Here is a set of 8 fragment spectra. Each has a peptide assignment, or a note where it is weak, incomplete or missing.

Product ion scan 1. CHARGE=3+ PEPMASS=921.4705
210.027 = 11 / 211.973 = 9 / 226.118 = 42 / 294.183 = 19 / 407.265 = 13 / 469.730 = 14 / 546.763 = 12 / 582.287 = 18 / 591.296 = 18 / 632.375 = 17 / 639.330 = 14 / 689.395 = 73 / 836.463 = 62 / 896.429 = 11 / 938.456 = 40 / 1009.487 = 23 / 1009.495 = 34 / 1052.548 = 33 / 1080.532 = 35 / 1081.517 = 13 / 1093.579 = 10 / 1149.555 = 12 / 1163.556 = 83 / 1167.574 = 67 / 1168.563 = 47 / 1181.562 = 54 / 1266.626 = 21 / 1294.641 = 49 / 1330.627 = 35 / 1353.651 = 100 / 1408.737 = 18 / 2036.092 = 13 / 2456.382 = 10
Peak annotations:
y2 +FK 294.183
y3 +L 407.265
y5 +PQ 632.375
y6 +G 689.395
y7 +F 836.463
y9 +SE 1052.548
y10 +D 1167.574
y11 +V 1266.626
y12 +S 1353.651
b8 938.456
b8 2+ 469.730
b9 +A 1009.495
b10 +A 1080.532
b11 +T 1181.562
b11 2+ 591.296
b12 +L 1294.641
y10-H2O 1149.555
b11-H2O 1163.556
b11-H2O 2+ 582.287
b12-NH3 2+ 639.330
b22-H2O 2+ 1168.563
int(PQ) 226.118
First choice: AYMRPYGVAATLISVDSEFGPQLFK at M+2
Confidence: 99%
Species: Verticillium dahliae | Measured neutral mass: 2761.390 Da (M+2 peak) | Residues whose order the peaks leave open: A1-V8, S17-E18, P21-Q22, F24-K25

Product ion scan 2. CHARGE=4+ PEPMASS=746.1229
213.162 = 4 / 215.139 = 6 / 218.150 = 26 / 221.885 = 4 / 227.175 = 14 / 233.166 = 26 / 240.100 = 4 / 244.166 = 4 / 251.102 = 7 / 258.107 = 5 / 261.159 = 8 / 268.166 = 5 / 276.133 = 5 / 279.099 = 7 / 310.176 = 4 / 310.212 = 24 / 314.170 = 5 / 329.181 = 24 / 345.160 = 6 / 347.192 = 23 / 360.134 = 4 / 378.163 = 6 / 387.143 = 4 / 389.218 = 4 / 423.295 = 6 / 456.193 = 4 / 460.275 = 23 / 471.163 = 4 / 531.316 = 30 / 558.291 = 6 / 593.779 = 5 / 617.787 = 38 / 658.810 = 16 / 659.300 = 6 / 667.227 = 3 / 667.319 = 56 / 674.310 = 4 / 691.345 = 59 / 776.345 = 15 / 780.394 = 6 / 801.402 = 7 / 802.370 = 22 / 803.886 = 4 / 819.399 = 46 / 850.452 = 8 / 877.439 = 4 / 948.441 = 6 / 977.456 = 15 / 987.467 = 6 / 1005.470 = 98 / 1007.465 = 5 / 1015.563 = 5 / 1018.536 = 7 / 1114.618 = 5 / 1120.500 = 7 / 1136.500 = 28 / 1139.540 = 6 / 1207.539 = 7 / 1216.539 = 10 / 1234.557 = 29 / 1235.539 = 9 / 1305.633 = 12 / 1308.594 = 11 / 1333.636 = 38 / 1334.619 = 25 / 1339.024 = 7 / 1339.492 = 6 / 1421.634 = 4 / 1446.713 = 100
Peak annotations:
y2 +AK 218.150
y3 +E 347.192
y4 +I 460.275
y5 +A 531.316
y6 +C(+57.02) 691.345
y7 +Q 819.399
y8 +E 948.441
y9 +G 1005.470
y10 +M 1136.500
y11 +A 1207.539
y12 +T 1308.594
b2 +LF 261.159
b3 +Q 389.218
b6 +EEE 776.345
b9 +KDT 1120.500
b10 +N 1234.557
b10 2+ 617.787
b11 +V 1333.636
b11 2+ 667.319
b12 +I 1446.713
b13 2+ +I 780.394
y3-H2O 329.181
y6-NH3 674.310
y7-H2O 801.402
y7-NH3 802.370
y9-H2O 987.467
b10-H2O 1216.539
b11-NH3 2+ 658.810
a2 233.166
a11 1305.633
int(LT) 215.139
int(II) 227.175
int(QE-H2O) 240.100
int(QE) 258.107
int(FQ) 276.133
int(AIE) 314.170
int(C(+57.02)AI) 345.160
int(QC(+57.02)A) 360.134
First choice: LFQEEEKDTNVIILTAMGEQC(+57.02)AIEAK at M+1
Confidence: 99%
Species: Verticillium dahliae | Measured neutral mass: 2980.462 Da (M+1 peak) | Residues whose order the peaks leave open: L1-F2, K7-T9, A25-K26

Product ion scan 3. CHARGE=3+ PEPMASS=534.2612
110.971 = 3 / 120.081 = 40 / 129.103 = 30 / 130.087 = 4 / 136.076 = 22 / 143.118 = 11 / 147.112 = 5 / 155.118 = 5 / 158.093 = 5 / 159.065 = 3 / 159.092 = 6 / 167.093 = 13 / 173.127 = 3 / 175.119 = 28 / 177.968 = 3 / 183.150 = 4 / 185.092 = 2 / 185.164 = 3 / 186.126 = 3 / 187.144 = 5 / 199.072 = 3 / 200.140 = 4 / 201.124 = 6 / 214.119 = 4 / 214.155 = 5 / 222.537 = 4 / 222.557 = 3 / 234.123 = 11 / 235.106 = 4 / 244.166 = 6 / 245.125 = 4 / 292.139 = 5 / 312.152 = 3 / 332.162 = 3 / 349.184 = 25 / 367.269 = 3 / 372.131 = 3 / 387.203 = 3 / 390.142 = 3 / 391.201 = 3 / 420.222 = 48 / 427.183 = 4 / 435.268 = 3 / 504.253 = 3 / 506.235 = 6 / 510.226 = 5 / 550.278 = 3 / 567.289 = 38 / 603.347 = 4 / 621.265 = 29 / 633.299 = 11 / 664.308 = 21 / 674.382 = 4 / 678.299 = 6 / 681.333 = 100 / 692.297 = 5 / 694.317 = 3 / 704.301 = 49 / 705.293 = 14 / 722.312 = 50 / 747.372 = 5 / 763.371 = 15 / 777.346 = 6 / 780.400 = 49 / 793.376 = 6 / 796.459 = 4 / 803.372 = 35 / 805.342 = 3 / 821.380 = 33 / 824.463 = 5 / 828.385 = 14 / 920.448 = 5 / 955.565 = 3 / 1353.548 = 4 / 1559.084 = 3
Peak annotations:
y1 +R 175.119
y3 +SS 349.184
y4 +A 420.222
y5 +F 567.289
y6 +N 681.333
y7 +V 780.400
b2 +(+57.02)-HP 292.139
b4 +DV 506.235
b5 +D 621.265
b6 +T 722.312
b7 +V 821.380
b8 +V 920.448
y1-NH3 158.093
y2-NH3 245.125
y6-NH3 664.308
y7-NH3 763.371
b6-H2O 704.301
b7-H2O 803.372
a1 167.093
a6 694.317
int(VN-CO) 186.126
int(TV) 201.124
int(VN) 214.119
int(PDVD) 427.183
F immonium 120.081
First choice: (+57.02)-HPDVDTVVNFASSR
Confidence: 50%
Close rivals: H(+57.02)PDVDTVVNFASSR (confidence 20%)
The doubt is over which residue is modified.
Measured neutral mass: 1599.762 Da

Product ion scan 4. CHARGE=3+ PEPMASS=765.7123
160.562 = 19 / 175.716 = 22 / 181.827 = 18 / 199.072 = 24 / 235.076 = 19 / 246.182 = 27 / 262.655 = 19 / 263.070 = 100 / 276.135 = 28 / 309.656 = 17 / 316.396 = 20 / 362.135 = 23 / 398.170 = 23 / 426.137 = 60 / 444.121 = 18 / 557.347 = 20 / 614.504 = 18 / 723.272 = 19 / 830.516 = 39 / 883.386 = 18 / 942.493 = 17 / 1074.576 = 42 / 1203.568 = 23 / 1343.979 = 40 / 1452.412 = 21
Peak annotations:
y2 +VK 246.182
y7 830.516
y9 +ED 1074.576
b2 +M(+15.99)D 263.070
b3 +Y 426.137
b2-CH4SO 199.072
b3-CH4SO 362.135
b11-H2O 1203.568
a2 235.076
int(FQ) 276.135
First choice: M(+15.99)DYASARPEIAEDPVFQLVK
Confidence: 80%
Measured neutral mass: 2294.115 Da

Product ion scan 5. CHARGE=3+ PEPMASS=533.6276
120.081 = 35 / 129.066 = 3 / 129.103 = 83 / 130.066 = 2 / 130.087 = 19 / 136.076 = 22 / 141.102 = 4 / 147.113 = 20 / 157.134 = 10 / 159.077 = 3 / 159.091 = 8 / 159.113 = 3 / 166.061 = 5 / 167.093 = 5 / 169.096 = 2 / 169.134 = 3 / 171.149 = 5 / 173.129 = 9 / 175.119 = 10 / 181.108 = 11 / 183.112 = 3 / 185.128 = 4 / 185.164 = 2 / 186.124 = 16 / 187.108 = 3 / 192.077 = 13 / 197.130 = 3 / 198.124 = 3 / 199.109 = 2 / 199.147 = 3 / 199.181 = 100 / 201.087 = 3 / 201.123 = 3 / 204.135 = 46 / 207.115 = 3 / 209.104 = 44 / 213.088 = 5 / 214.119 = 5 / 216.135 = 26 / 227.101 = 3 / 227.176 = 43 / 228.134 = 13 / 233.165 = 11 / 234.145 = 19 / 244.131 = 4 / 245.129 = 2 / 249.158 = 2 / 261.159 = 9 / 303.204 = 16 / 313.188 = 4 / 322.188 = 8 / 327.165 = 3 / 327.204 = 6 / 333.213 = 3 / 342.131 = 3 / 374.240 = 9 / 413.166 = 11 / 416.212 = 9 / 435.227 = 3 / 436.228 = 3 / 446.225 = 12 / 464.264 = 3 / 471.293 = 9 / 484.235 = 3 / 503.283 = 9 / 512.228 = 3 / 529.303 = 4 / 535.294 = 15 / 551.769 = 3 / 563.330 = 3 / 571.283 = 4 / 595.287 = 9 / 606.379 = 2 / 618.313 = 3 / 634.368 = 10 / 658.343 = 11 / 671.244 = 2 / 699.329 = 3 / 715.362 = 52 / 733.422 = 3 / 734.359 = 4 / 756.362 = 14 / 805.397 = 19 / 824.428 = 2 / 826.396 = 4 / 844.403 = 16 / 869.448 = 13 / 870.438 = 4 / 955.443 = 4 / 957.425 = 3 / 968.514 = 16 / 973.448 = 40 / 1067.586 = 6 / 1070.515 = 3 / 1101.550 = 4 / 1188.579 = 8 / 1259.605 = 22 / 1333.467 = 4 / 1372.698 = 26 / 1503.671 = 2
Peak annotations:
y1 +K 147.113
y2 +G 204.135
y3 +V 303.204
y4 +A 374.240
y5 +E 503.283
y6 +D 618.313
y7 +P 715.362
y8 +E 844.403
y9 +E 973.448
y10 +K 1101.550
y11 +S 1188.579
y12 +A 1259.605
y13 +L 1372.698
b2 +IL 227.176
y1-H2O 129.103
y1-NH3 130.087
y2-H2O 186.124
y2-NH3 187.108
y8-H2O 826.396
y9-H2O 955.443
a2 199.181
int(AVG) 228.134
int(EPD) 342.131
int(PDEA) 413.166
int(ASKE) 416.212
First choice: ILLASKEEPDEAVGK
Confidence: 99%
Precursor mass error: +2.9 ppm | Measured neutral mass: 1597.861 Da | Residues whose order the peaks leave open: none

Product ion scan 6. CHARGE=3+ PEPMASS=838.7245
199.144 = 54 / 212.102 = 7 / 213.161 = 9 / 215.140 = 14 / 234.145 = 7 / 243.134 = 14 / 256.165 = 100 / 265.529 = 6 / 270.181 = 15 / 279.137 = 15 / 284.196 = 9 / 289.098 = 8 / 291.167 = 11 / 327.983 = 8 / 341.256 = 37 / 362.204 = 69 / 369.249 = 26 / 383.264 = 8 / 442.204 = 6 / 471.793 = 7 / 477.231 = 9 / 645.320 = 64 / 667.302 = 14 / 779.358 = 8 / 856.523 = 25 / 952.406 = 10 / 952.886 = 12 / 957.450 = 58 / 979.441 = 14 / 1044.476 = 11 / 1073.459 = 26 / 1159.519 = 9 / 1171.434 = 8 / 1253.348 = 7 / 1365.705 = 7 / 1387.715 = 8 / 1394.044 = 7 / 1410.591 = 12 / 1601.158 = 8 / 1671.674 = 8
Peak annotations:
y2 +SK 234.145
y3 +G 291.167
y4 +A 362.204
y5 +D 477.231
y7 +PA 645.320
y10 +PNT 957.450
y14 1410.591
y18 2+ 952.406
y20 2+ +IE 1073.459
b2 +VV 199.144
b3 +G 256.165
b4 +I 369.249
a4 341.256
int(PN) 212.102
int(IE-CO) 215.140
int(IE) 243.134
int(VGI) 270.181
int(GII) 284.196
int(VGII) 383.264
First choice: VVGIIESDYQDQTSPNTPADAGSK with a sodium ion in place of a proton (+21.982 Da); the site is not settled
Confidence: 90%
Species: Verticillium dahliae | Measured neutral mass: 2513.152 Da

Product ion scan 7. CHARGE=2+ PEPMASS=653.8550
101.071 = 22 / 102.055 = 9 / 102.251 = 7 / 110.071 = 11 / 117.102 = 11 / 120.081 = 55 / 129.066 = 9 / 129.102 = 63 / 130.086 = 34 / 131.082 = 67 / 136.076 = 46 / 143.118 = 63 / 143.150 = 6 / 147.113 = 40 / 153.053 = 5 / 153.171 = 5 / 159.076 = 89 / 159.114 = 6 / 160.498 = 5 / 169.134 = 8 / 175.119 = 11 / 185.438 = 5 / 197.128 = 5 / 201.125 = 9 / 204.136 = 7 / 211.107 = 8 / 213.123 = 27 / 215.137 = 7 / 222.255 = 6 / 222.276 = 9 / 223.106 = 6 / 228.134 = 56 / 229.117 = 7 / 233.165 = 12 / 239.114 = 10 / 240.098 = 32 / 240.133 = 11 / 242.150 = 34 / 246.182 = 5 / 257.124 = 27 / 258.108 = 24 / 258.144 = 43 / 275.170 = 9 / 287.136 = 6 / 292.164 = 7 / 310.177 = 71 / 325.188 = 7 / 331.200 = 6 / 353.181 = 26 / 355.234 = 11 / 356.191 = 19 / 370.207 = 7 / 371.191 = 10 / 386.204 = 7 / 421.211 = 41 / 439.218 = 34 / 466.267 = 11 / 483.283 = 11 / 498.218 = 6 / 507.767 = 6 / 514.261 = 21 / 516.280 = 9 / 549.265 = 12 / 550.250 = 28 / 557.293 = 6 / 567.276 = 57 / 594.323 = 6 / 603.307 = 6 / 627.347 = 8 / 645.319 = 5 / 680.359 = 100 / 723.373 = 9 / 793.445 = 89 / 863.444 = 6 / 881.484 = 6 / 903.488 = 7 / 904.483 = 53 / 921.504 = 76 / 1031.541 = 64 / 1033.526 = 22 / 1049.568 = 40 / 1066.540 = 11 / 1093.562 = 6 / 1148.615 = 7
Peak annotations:
y1 +K 147.113
y2 +Y 310.177
y3 +E 439.218
y4 +Q 567.276
y5 +L 680.359
y6 +I 793.445
y7 +Q 921.504
y8 +Q 1049.568
b2 +SA 159.076
b3 +V 258.144
b4 +Q 386.204
b5 +Q 514.261
b6 +I 627.347
y1-H2O 129.102
y1-NH3 130.086
y2-H2O 292.164
y3-H2O 421.211
y4-H2O 549.265
y4-NH3 550.250
y7-H2O 903.488
y7-NH3 904.483
y8-H2O 1031.541
y8-H2O 2+ 516.280
b3-H2O 240.133
a2 131.082
int(VQ) 228.134
int(QE-H2O) 240.098
int(QI) 242.150
int(QQ) 257.124
int(QE) 258.108
int(LQE-H2O) 353.181
int(QIL) 355.234
int(VQQ) 356.191
int(QQI) 370.207
int(LQE) 371.191
Q immonium 101.071
E immonium 102.055
Y immonium 136.076
First choice: SAVQQILQEYK
Confidence: 99%
Precursor mass error: +2.0 ppm | Species: Verticillium dahliae | Measured neutral mass: 1305.695 Da | Residues whose order the peaks leave open: S1-A2

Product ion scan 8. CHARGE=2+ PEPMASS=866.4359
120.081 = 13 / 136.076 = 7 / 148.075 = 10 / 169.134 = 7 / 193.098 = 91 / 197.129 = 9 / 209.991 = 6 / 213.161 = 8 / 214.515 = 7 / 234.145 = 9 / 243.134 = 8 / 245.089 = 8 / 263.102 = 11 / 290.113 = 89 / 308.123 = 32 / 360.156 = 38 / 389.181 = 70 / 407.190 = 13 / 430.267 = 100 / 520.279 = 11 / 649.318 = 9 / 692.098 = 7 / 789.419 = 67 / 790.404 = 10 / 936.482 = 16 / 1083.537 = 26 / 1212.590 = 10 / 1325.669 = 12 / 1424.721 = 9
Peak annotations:
y2 +SK 234.145
y4 +PV 430.267
y7 +PFD 789.419
y8 +F 936.482
y9 +F 1083.537
y10 +E 1212.590
y11 +L 1325.669
y12 +V 1424.721
b2 +(+57.02)-YS 308.123
b3 +V 407.190
b4 +L 520.279
b5 +E 649.318
b2-H2O 290.113
b3-H2O 389.181
a1 193.098
int(PV-CO) 169.134
int(PV) 197.129
int(VL) 213.161
int(LE) 243.134
int(FD) 263.102
int(PFD) 360.156
F immonium 120.081
Y immonium 136.076
First choice: (+57.02)-YSVLEFFPFDPVSK
Confidence: 70%
Measured neutral mass: 1730.857 Da

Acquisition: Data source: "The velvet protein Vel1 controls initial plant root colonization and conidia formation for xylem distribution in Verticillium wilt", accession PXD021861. Sample from Verticillium dahliae JR2. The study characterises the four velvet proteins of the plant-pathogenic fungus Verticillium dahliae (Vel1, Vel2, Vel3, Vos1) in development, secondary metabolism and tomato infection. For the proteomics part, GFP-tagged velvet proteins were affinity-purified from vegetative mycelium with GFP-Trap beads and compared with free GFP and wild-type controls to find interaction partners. Mycelium grown 72 h in potato dextrose medium; lysate GFP-Trap pull-down, glycine elution, chloroform-methanol precipitation, RapiGest, trypsin digestion, StageTip cleanup; nanoLC on PepMap C18 50 cm column, Q Exactive HF, HCD, label-free quantification. Digestion: trypsin. Instrument used: Q Exactive HF. The peak lists were processed by MaxQuant, which moves fragments of known charge to their 1+ m/z.